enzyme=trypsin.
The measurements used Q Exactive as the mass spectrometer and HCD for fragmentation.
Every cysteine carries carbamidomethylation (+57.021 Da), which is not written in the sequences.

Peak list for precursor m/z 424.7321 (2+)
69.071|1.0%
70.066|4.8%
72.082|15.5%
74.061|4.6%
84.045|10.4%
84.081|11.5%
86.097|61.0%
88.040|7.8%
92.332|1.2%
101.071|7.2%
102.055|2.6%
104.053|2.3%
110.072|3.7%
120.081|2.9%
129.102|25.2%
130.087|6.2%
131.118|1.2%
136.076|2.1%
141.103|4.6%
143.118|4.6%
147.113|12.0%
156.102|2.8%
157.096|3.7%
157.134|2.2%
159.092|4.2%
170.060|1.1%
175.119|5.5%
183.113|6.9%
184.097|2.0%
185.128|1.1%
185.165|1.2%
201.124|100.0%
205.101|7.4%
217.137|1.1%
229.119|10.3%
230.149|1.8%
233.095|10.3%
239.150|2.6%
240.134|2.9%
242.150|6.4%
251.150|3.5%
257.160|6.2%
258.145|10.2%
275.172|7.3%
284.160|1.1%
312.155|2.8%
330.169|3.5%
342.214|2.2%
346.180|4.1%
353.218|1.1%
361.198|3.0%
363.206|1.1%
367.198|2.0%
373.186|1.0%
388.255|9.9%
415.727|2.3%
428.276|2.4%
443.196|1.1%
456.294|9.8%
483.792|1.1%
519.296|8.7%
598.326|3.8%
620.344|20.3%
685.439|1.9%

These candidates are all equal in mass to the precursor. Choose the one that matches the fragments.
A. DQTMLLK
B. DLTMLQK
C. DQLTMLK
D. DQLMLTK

Choice B, DLTMLQK. Matched fragment ions of the b and y series: 1 for A, 7 for B, 1 for C and 1 for D.

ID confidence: firm, 98%
What each peak is: a2 201.124 | immonium L/I 86.097 | y1-H2O 129.102 | y5 620.344 | y1 147.113 | immonium K-NH3 84.081 | immonium Q-NH3 84.045 | b2 229.119 | internal TM 233.095 | y2-NH3 258.145 | y3 388.255 | y4 519.296 | a1 88.040 | internal TM-CO 205.101 | y2 275.172 | immonium Q 101.071 | internal LQ 242.150 | y2-H2O 257.160 | y1-NH3 130.087 | immonium T 74.061 | internal LTM 346.180 | b3 330.169 | b3-H2O 312.155 | immonium M 104.053 | parent-H2O²⁺ 415.727 | b4-H2O 443.196